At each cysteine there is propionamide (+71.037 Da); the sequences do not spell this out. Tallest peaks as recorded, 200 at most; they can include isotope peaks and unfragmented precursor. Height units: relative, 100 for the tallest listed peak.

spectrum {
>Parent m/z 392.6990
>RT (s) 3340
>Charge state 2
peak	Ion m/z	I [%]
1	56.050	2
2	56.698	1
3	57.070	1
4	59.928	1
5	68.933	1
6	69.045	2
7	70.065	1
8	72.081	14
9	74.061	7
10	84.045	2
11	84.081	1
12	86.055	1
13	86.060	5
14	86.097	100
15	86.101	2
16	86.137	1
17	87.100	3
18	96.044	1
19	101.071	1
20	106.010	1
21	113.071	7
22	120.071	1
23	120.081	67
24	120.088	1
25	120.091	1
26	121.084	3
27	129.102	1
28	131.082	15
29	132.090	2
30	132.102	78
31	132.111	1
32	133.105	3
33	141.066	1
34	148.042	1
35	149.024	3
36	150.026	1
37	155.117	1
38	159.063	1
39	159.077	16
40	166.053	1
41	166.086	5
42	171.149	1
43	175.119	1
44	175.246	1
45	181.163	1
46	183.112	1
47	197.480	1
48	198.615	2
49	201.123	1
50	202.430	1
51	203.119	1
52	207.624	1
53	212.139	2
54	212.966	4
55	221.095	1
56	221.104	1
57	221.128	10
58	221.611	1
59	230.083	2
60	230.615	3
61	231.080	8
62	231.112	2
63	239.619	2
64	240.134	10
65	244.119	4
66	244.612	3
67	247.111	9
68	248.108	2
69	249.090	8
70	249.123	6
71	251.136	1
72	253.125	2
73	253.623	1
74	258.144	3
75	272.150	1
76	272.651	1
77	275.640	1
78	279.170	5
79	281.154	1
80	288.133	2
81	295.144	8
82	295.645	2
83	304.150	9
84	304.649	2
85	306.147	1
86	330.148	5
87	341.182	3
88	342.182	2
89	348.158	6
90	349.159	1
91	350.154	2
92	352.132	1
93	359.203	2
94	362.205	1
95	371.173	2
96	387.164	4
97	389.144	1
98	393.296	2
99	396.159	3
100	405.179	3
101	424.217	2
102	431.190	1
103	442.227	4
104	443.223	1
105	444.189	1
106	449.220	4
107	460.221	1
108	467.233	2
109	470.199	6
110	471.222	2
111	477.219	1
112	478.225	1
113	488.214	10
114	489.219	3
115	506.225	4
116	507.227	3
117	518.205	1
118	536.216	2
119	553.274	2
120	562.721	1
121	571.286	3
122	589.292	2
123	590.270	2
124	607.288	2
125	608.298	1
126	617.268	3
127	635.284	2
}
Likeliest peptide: GTVM(ox)TFL 98%
Mass error: -0.3 ppm
Explained intensity: 71%
Cleavages seen: 5 of 6
Neutral mass: 783.383 Da
Fragment assignments:
- immonium V, 72.081
- immonium T, 74.061
- immonium L/I, 86.097
- immonium L/I M+1, 87.100
- immonium F, 120.081
- immonium F M+1, 121.084
- a(2), 131.082
- y(1), 132.102
- y(1) M+1, 133.105
- b(2)-H2O, 141.066
- b(2), 159.077
- internal TV-H2O, 183.112
- internal TV, 201.123
- internal M(ox)T-CO, 221.095
- internal TF-CO, 221.128
- internal M(ox)T-H2O, 231.080
- internal TF-H2O, 231.112
- b(3)-H2O, 240.134
- internal VM(ox), 247.111
- internal M(ox)T, 249.090
- internal TF, 249.123
- b(3), 258.144
- y(2), 279.170
- internal TVM(ox)-H2O, 330.148
- b(4)-CH4SO, 341.182
- internal TVM(ox), 348.158
- internal TVM(ox) M+1, 349.159
- y(3)-H2O, 362.205
- b(4)-H2O, 387.164
- internal M(ox)TF, 396.159
- b(4), 405.179
- b(5)-CH4SO, 442.227
- b(5)-H2O, 488.214
- b(5)-H2O M+1, 489.219
- b(5), 506.225
- b(5) M+1, 507.227
- b(6)-H2O, 635.284

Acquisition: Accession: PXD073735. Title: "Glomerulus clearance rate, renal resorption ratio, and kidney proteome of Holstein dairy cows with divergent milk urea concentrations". Organism of origin: Bos taurus. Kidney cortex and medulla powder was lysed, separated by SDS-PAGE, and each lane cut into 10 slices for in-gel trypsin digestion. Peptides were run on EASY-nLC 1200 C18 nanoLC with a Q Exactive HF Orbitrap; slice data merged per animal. Recorded for this sample: strain: German Holstein; material: kidney cortex and medulla; medium: total mixed ration, 15% crude protein. The digestion used trypsin. The measurements were made on Q Exactive HF.